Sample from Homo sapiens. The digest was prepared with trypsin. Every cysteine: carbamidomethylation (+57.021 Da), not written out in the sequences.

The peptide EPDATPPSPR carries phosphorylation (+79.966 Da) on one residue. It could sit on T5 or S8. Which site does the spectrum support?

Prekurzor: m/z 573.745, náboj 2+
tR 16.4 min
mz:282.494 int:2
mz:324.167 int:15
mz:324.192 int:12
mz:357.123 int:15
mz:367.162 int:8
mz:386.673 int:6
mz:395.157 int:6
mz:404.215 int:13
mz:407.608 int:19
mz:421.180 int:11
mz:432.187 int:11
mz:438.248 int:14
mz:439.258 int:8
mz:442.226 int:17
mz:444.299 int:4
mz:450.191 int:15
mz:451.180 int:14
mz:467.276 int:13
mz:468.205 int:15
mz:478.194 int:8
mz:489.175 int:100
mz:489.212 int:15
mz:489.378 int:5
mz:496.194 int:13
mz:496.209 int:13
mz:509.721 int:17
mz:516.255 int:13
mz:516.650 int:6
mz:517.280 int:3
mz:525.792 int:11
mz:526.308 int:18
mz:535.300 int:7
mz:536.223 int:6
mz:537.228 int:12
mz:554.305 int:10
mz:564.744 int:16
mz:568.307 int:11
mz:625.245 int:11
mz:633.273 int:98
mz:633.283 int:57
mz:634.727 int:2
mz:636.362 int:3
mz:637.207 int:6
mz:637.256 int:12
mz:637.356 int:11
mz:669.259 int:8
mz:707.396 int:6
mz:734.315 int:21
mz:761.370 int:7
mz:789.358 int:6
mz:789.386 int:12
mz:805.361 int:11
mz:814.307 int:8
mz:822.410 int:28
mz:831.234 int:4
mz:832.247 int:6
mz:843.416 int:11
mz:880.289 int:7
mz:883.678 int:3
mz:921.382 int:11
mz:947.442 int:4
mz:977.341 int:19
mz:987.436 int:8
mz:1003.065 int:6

The site is S8: EPDATPPS(+79.97)PR. Take y_4 at 536.223 and y_5 at 633.273: this evidence fits S8 and not T5.

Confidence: 0.99
Ion assignments:
| m/z | ion |
|---|---|
| 536.223 | y_4 |
| 633.273 | y_5 |
| 734.315 | y_6 |
| 805.361 | y_7 |
| 438.248 | y_4-H3PO4 |
| 535.300 | y_5-H3PO4 |
| 707.396 | y_7-H3PO4 |
| 822.410 | y_8-H3PO4 |
| 395.157 | b_4-H2O |
| 496.209 | b_5-H2O |
| 564.744 | prec-H2O++ |